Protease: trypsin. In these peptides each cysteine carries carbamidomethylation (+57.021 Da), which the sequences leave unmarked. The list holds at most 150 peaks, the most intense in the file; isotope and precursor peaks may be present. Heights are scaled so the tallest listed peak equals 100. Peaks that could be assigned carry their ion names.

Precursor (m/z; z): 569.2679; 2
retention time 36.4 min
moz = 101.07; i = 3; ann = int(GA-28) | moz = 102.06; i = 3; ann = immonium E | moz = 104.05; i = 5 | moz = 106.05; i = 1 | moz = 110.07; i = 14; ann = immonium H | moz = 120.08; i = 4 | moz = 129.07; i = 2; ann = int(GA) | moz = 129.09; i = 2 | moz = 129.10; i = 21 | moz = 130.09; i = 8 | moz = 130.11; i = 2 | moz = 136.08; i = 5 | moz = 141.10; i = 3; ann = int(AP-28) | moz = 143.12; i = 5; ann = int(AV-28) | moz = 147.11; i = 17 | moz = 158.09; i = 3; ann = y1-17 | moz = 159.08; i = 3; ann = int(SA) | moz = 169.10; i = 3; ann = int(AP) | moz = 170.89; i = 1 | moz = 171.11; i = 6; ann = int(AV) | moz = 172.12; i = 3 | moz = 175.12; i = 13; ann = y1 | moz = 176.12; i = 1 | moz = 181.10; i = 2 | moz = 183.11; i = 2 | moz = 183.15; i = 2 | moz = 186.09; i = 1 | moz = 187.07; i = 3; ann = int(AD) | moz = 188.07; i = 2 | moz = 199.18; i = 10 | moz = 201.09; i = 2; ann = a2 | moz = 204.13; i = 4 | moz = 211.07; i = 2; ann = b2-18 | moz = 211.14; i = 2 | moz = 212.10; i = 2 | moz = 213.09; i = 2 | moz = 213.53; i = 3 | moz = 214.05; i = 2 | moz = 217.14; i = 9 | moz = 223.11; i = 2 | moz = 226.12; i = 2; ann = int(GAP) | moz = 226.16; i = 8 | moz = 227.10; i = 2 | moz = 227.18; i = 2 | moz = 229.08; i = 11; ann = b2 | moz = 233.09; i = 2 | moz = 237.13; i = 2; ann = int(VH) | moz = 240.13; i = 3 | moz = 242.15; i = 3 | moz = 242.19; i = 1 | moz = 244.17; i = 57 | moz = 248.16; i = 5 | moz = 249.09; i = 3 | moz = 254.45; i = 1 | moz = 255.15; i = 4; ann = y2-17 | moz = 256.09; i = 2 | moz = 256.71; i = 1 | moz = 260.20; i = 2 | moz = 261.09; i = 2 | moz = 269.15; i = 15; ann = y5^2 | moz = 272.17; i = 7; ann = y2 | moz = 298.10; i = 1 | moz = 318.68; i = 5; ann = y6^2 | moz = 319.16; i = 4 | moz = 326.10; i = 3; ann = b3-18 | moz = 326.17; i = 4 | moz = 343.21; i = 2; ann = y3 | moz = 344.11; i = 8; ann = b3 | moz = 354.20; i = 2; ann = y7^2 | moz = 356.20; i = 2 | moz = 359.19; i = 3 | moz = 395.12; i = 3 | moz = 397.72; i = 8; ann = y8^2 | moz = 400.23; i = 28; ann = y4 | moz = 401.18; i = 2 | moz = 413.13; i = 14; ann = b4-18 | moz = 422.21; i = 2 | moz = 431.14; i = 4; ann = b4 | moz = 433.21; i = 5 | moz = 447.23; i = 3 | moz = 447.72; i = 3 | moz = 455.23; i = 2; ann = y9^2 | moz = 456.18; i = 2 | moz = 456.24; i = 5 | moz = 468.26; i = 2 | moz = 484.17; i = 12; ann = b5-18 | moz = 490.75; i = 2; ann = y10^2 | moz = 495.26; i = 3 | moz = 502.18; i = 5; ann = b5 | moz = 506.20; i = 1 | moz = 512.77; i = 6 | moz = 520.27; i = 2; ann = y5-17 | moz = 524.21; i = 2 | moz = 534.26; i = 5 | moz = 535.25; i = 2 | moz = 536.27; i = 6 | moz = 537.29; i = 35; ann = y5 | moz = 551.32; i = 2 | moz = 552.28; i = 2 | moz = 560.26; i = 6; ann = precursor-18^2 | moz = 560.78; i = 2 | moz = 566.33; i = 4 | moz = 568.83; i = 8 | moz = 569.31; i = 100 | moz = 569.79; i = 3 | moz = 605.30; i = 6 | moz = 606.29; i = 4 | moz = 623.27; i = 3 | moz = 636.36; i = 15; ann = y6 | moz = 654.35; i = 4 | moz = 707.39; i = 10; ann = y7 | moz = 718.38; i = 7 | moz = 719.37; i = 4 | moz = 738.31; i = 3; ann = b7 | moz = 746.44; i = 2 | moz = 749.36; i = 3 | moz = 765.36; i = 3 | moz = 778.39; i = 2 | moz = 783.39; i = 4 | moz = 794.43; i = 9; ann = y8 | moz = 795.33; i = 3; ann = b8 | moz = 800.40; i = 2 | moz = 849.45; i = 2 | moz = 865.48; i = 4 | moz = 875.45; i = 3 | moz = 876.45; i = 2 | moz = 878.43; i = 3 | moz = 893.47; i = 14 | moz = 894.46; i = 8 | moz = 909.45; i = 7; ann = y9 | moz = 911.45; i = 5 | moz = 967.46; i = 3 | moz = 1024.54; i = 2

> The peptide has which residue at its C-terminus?
Arginine, symbol R.

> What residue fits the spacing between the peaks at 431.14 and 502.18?
The match is alanine (A): gap 71.04, residue mass 71.04.

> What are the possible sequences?
- (fo)-EADSAVHGAPR: good